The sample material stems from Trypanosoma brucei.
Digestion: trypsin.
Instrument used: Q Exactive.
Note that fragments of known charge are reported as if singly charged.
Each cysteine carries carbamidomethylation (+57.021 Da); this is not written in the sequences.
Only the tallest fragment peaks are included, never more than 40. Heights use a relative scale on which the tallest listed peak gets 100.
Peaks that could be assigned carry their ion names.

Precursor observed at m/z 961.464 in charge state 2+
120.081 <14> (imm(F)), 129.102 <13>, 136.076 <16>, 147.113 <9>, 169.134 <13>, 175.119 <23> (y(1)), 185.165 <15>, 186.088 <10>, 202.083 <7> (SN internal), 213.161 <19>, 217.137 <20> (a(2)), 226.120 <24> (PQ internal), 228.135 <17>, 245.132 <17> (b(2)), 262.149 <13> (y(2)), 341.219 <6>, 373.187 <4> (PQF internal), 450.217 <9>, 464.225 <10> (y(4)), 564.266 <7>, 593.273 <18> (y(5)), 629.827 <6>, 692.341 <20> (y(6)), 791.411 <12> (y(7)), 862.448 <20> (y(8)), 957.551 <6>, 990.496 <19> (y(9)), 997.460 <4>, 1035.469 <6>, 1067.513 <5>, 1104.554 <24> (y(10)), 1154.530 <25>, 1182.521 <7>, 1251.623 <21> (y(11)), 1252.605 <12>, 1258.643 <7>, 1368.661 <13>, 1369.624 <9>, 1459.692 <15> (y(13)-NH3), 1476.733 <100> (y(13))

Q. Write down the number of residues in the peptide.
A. 17 residues long.

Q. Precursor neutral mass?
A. It comes to 1920.913 Da, via (m/z − 1.00728) × 2.

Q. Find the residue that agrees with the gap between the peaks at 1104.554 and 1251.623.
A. A gap of 147.069 fits phenylalanine (F), residue mass 147.068.

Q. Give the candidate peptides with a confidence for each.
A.
* LMSNPQFNQAVVQ[Deamidated]MASR	99%

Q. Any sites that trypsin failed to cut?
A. None present.

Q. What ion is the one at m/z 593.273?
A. mz=593.273; ion=y(5); description=the last 5 residues (QMASR), charge 1+

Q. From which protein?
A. STI1 domain-containing protein (Tb06.4F7.320, Q585Z8), residues 295 to 311.

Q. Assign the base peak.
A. Ion y(13) is the peak at m/z 1476.733: the last 13 residues (PQFNQAVVQMASR), charge 1+.